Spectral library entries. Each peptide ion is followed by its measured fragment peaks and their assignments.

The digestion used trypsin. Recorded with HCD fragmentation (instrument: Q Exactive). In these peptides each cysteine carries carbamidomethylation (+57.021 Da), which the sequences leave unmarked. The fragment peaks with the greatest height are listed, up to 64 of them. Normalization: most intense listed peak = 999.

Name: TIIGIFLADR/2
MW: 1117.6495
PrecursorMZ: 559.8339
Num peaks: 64
84.045 97
84.081 143
86.097 999 L/I immonium
87.056 50
88.040 21 D immonium
91.926 121
101.071 51
102.055 84
110.072 68
112.087 16 R-NH3 immonium
120.077 17
120.081 232 F immonium
129.102 168
130.065 15
130.086 55
136.076 131
142.122 16
143.118 59 int IG-CO
147.113 99
157.134 42 int LA-CO
159.092 39
171.113 64 int IG
171.149 15
173.129 47
175.119 226 y1
185.129 19 int LA
185.165 21
187.144 769 a2
197.129 47 b2-H2O
199.181 43
201.123 22
215.139 340 b2
217.134 19
218.150 16
229.118 16
229.155 13
233.165 48 int IF-CO
235.108 19
243.134 50
251.150 19
258.145 14
261.161 27 int IF
284.197 14 int IIG
284.683 16
296.196 15
318.181 38 int GIF
361.183 60 y3
372.225 13
385.245 15 b4
474.268 22 y4
488.319 38
515.329 15
601.402 55
621.335 126 y5
661.366 21
700.469 55
719.425 15
734.418 48 y6
791.441 244 y7
799.538 37
882.331 13
888.491 39
904.441 15
904.524 244 y8
Confidence in the match: 0.99

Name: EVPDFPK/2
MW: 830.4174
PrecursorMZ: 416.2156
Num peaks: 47
67.035 14
69.071 14
70.066 614 P immonium
72.081 329 V immonium
84.045 62 E-H2O immonium
84.081 125 K-NH3 immonium
86.097 372
91.925 22
101.108 20 K immonium
102.055 98 a1
110.071 14
120.058 14
120.081 75 F immonium
129.102 181 y1-H2O
130.086 64 y1-NH3
136.076 35
138.091 37
147.113 155 y1
155.118 30
156.102 67
173.128 46
183.113 779
185.092 40 int PD-CO
191.118 21
197.128 24 int VP
199.180 49
201.123 999 a2
211.108 97 b2-H2O
213.087 308 int PD
217.133 14 int FP-CO
226.155 88 y2-H2O
229.118 82 b2
244.165 553 y2
245.128 28 int FP
293.155 18 y5-H2O 2+
302.160 761 y5 2+
332.160 24
360.155 153 int PDF
373.222 15 y3-H2O
391.234 215 y3
407.153 15
457.207 32 int PDFP
475.219 17
506.261 149 y4
585.302 16 y5-H2O
603.313 381 y5
603.368 31
Confidence in the match: 0.99

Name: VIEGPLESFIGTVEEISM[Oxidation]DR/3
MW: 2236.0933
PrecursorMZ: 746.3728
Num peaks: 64
155.081 84 int GP
171.149 266
173.128 142 int TV-CO
175.119 295 y1
183.149 154
185.165 999 a2
199.144 76
201.123 177 int TV
213.160 562 b2
229.118 148 int VE
240.134 121
241.082 101 int EE-H2O
243.134 107 int IE
259.092 134 int EE
266.114 204
268.165 106 int GPL
290.146 185 y2
340.187 275 int PLE
351.202 209
358.161 103 int VEE
369.214 104
373.183 97 y3-CH4SO
379.198 86
397.208 175 int IEGP
427.219 80 int PLES
437.181 222 y3
460.215 440 y4-CH4SO
508.240 69
524.214 812 y4
526.252 89
573.300 310 y5-CH4SO
595.280 76
609.360 99 b6
637.298 551 y5
702.340 326 y6-CH4SO
738.402 100 b7
742.346 91
748.328 74 y6-H2O
766.340 543 y6
807.425 192 b8-H2O
825.440 125 b8
831.384 805 y7-CH4SO
873.436 128
877.369 123 y7-H2O
895.383 820 y7
930.453 142 y8-CH4SO
944.508 75 a9
954.493 87 b9-H2O
955.497 95 b9-H2O isotope
972.504 238 b9
994.446 165 y8
1020.006 144
1020.506 215
1031.500 96 y9-CH4SO
1070.511 103
1085.587 162 b10
1088.519 355 y10-CH4SO
1134.509 194 y10-H2O
1143.614 74
1152.522 366 y10
1202.617 74
1225.643 167 b12-H2O
1244.662 77
1482.700 76
Confidence in the match: 0.99